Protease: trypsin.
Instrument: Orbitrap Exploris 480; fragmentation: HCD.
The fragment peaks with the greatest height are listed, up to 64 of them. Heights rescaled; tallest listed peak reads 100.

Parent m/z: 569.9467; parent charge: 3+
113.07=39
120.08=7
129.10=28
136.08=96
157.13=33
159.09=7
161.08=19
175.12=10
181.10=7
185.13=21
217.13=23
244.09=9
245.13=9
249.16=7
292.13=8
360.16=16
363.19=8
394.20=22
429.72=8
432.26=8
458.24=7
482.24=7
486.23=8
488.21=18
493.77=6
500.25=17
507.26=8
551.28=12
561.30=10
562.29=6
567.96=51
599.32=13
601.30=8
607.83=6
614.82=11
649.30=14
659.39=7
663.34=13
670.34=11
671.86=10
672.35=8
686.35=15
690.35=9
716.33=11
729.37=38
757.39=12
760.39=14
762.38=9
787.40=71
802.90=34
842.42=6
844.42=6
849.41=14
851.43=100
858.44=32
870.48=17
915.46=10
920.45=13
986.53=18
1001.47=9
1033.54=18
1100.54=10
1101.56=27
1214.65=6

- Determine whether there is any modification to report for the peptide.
  No, nothing to report.

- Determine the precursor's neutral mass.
  By the relation M = (m/z − 1.00728) × 3, M is 1706.818 Da.

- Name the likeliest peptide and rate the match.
  GMYQKVESWVHTDK
Est. probability: 98%

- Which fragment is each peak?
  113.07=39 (?)
120.08=7 (?)
129.10=28 (y1-H2O)
136.08=96 (immonium Y)
157.13=33 (?)
159.09=7 (immonium W)
161.08=19 (a2)
175.12=10 (?)
181.10=7 (?)
185.13=21 (?)
217.13=23 (?)
244.09=9 (?)
245.13=9 (?)
249.16=7 (?)
292.13=8 (?)
360.16=16 (?)
363.19=8 (y3)
394.20=22 (?)
429.72=8 (?)
432.26=8 (?)
458.24=7 (?)
482.24=7 (y4-H2O)
486.23=8 (?)
488.21=18 (?)
493.77=6 (?)
500.25=17 (y4)
507.26=8 (y12³⁺)
551.28=12 (?)
561.30=10 (?)
562.29=6 (?)
567.96=51 (?)
599.32=13 (y5)
601.30=8 (?)
607.83=6 (?)
614.82=11 (y10²⁺)
649.30=14 (?)
659.39=7 (?)
663.34=13 (?)
670.34=11 (y11-NH3²⁺)
671.86=10 (?)
672.35=8 (?)
686.35=15 (?)
690.35=9 (?)
716.33=11 (?)
729.37=38 (?)
757.39=12 (?)
760.39=14 (y12²⁺)
762.38=9 (?)
787.40=71 (?)
802.90=34 (?)
842.42=6 (?)
844.42=6 (?)
849.41=14 (?)
851.43=100 (?)
858.44=32 (?)
870.48=17 (?)
915.46=10 (?)
920.45=13 (?)
986.53=18 (?)
1001.47=9 (y8)
1033.54=18 (?)
1100.54=10 (y9)
1101.56=27 (?)
1214.65=6 (?)